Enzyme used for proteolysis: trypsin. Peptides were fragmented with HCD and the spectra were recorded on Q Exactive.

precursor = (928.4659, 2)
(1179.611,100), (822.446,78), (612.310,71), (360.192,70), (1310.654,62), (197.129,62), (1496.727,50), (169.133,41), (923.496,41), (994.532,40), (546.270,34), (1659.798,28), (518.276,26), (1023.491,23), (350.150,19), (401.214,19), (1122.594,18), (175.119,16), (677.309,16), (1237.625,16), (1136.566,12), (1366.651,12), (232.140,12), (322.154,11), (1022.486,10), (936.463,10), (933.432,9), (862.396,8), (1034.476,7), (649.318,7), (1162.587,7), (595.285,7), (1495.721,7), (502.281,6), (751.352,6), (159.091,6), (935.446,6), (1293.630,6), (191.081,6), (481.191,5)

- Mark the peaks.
  175.119,y1+ +R
401.214,y3+ +PE
612.310,y5+ +PN
822.446,y7+ +PI
923.496,y8+ +T
994.532,y9+ +A
1122.594,y10+ +Q
1179.611,y11+ +G
1310.654,y12+ +M
1496.727,y13+ +W
1659.798,y14+ +Y
197.129,b2+ +PV
360.192,b3+ +Y
546.270,b4+ +W
677.309,b5+ +M
862.396,b7+ +GQ
933.432,b8+ +A
1034.476,b9+ +T
595.285,y5-NH3+
1162.587,y11-NH3+
1293.630,y12-NH3+
169.133,a2+
518.276,a4+
649.318,a5+
322.154,int. YW-CO
350.150,int. YW
481.191,int. YWM
159.091,imm(W)

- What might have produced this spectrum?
  * PVYWMGQATPIPNPER 99%